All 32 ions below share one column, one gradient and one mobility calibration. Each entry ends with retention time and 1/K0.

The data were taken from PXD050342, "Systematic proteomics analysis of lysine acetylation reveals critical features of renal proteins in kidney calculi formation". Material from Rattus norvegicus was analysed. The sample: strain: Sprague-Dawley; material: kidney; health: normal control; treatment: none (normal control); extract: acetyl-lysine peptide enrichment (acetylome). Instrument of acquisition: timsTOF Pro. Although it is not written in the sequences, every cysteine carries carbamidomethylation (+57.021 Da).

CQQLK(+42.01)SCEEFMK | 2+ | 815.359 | 26.0 min | 1.061
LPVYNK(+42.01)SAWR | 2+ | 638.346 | 33.0 min | 0.947
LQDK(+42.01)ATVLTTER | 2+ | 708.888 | 26.2 min | 1.015
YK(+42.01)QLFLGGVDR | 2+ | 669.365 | 38.7 min | 0.969
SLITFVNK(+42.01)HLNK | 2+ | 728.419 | 38.9 min | 1.055
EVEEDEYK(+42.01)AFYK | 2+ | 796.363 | 31.9 min | 1.074
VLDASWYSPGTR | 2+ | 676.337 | 32.5 min | 0.963
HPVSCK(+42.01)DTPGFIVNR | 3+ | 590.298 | 25.4 min | 0.823
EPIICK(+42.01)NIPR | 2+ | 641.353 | 30.7 min | 0.963
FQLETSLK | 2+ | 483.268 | 29.7 min | 0.858
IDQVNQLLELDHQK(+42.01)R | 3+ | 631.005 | 37.5 min | 0.909
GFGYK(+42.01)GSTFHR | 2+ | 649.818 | 20.4 min | 0.979
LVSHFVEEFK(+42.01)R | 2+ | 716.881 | 32.8 min | 1.034
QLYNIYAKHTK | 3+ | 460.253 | 12.3 min | 0.762
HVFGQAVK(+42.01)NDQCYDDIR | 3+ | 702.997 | 25.1 min | 0.889
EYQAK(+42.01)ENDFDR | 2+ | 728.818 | 17.3 min | 0.997
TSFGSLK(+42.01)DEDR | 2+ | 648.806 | 24.0 min | 0.958
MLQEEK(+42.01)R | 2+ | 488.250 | 9.8 min | 0.859
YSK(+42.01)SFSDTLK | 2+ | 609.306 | 25.8 min | 0.941
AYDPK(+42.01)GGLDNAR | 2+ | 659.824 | 18.9 min | 0.962
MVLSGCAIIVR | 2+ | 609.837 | 37.7 min | 0.944
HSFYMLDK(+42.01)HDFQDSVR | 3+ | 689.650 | 36.3 min | 0.925
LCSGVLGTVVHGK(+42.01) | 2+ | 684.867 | 36.1 min | 1.000
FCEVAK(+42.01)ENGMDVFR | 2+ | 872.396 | 39.5 min | 1.092
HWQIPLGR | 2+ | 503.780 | 29.4 min | 0.848
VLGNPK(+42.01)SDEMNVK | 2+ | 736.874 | 22.9 min | 1.012
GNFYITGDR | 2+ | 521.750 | 22.3 min | 0.873
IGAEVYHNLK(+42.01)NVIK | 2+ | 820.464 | 38.0 min | 1.156
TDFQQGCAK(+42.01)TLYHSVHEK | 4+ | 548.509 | 22.2 min | 0.831
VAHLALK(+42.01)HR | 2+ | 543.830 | 10.2 min | 0.925
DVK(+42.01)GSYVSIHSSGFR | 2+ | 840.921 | 28.0 min | 1.151
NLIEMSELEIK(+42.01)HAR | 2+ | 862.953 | 43.3 min | 1.168